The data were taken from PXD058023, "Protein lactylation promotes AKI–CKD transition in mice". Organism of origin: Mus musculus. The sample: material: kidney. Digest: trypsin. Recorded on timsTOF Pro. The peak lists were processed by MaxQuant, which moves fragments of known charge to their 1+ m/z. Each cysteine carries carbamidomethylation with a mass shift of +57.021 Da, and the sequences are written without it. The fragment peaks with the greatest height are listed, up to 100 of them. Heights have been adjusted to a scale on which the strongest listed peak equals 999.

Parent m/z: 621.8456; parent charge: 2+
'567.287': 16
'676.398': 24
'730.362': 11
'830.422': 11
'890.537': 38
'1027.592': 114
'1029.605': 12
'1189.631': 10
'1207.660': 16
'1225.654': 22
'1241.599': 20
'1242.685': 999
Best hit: SQHK[hydroxyisobutyryl]YVIGPK
How sure: 40%
Other contenders: none
Observed mass: 1241.677 Da
Fragment assignments:
676.398: y6
890.537: y7
1027.592: y8
567.287: b4
730.362: b5
1242.685: p